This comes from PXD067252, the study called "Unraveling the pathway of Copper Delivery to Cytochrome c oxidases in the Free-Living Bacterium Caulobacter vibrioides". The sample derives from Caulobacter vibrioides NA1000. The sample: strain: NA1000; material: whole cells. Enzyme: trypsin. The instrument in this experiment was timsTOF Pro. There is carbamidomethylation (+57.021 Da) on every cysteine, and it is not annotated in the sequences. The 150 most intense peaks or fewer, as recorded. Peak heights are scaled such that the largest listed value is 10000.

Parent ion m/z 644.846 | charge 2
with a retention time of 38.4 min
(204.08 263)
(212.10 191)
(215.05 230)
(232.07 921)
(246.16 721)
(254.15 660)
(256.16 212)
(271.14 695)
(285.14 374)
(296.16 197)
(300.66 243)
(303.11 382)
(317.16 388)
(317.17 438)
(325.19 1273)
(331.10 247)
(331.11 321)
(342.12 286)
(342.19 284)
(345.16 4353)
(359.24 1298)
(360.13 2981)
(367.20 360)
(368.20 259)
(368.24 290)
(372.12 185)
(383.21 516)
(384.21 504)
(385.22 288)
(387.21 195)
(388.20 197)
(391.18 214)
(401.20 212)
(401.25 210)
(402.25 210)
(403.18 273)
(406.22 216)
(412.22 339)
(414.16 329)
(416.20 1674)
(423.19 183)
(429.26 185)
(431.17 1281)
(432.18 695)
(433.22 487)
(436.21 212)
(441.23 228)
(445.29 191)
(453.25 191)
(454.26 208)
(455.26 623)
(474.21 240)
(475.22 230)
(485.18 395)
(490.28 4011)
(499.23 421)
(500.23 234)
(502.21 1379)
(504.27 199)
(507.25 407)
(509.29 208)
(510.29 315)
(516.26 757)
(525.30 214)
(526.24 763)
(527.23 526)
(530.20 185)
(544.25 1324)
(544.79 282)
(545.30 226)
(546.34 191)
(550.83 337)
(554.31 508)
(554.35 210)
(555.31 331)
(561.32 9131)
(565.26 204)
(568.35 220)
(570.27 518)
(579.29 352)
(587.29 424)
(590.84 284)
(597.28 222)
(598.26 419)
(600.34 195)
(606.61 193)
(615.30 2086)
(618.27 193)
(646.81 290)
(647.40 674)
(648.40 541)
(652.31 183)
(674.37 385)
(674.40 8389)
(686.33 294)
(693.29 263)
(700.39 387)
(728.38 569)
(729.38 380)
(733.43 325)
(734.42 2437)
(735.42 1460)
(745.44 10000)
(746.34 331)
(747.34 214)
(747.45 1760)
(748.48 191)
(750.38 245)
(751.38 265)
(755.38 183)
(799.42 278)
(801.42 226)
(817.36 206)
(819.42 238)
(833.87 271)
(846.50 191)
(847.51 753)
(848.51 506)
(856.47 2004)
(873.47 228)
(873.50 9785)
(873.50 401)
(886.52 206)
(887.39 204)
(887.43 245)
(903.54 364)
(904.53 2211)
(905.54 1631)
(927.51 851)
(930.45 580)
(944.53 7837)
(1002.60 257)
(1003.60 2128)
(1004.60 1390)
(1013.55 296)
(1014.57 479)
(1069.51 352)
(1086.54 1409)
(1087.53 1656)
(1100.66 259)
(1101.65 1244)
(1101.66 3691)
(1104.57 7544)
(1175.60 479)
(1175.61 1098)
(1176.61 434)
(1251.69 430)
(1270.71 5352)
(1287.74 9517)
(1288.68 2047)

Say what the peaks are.
246.16 = y2 +AR, 359.24 = y3 +L, 490.28 = y4 +M, 561.32 = y5 +A, 674.40 = y6 +L, 745.44 = y7 +A, 873.50 = y8 +Q, 944.53 = y9 +A, 1104.57 = y10 +C, 1175.60 = y11 +A, 345.16 = b3 +IAC, 416.20 = b4 +A, 544.25 = b5 +Q, 615.30 = b6 +A, 728.38 = b7 +L, 799.42 = b8 +A, 930.45 = b9 +M, 856.47 = y8-NH3, 927.51 = y9-NH3, 597.28 = b6-H2O, 598.26 = b6-NH3, 317.16 = a3, 388.20 = a4, 516.26 = a5, 587.29 = a6, 1288.68 = parent, 271.14 = int AQA, 360.13 = int CAQ, 431.17 = int ACAQ, 1176.61 = y11 M+1

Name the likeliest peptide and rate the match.
IACAQALAMLAR
Estimated probability: 0.99
Probable co-eluting peptide: WPVGLSTTVAVR/2 at m/z 643.37, with 383.21 = b3, 733.43 = y7, 846.50 = y8, 1002.60 = y10